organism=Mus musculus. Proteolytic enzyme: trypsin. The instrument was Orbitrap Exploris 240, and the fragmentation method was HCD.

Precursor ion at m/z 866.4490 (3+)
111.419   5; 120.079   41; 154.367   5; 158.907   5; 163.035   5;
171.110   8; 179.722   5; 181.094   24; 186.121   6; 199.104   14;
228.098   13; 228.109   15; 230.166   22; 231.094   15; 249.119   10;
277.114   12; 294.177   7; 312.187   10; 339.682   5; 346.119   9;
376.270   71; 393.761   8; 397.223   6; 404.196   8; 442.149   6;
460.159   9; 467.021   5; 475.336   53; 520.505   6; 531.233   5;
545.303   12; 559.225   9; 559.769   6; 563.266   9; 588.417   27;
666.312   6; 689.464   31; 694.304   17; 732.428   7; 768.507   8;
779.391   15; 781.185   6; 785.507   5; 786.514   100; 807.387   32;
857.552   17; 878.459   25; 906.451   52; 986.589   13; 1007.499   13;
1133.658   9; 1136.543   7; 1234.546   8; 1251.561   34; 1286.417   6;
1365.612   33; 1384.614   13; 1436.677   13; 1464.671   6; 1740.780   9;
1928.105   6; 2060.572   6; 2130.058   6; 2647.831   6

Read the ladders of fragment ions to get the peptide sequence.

Since the precursor at m/z 866.4490 has charge 3+, its neutral mass is 2596.325 Da.

y ladder (C-terminus first), start = water + proton (19.018):
y1 376.270: +357.252 = K(+229.16)
y2 475.336: +99.066 = V
y3 588.417: +113.081 = L/I
y4 689.464: +101.047 = T
y5 786.514: +97.050 = P
y6 857.552: +71.038 = A
y7 986.589: +129.037 = E
y8 1133.658: +147.069 = F
Interval from the last y ion to the full peptide (MH+): 1463.67 = an unassigned stretch

b series from the N-terminal end, starting value H+ (1.007):
b(n) 563.266: +562.259 = an unassigned stretch
b(n) 694.304: +131.038 = M
b(n) 807.387: +113.083 = L/I
b(n) 906.451: +99.064 = V
b(n) 1007.499: +101.048 = T
b(n) 1136.543: +129.044 = E
b(n) 1251.561: +115.018 = D
b(n) 1365.612: +114.051 = N
b(n) 1464.671: +99.059 = V
b(n) 1740.780: +276.109 = tentatively E + F, order unknown

From these steps alone: <gap 562.259>MLVTEDNVFEAPTLVK[+229.1629]. Leu and Ile weigh the same, so both are written L.

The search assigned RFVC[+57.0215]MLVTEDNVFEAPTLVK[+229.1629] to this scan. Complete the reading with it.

- RFVC[+57.0215]: calculated 562.269, observed 562.259
Total: 2596.360 Da calculated, 2596.325 Da from the precursor.

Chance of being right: 99%
Ions assigned:
mz,ion
120.079,immonium F
171.110,internal-PT-CO
181.094,internal-PT-H2O
199.104,internal-PT
230.166,cleaved tag
231.094,internal-TE
249.119,internal-FE-CO
277.114,internal-FE
294.177,internal-PTL-H2O
312.187,internal-PTL
346.119,internal-TED
376.270,y1
393.761,y5++
404.196,b6++
460.159,internal-TEDN
475.336,y2
559.769,b9-H2O++
563.266,b4
588.417,y3
666.312,a5
689.464,y4
694.304,b5
768.507,y5-H2O
779.391,a6
786.514,y5
807.387,b6
857.552,y6
878.459,a7
906.451,b7
986.589,y7
1007.499,b8
1133.658,y8
1136.543,b9
1234.546,b10-NH3
1251.561,b10
1365.612,b11
1436.677,a12
1464.671,b12
1740.780,b14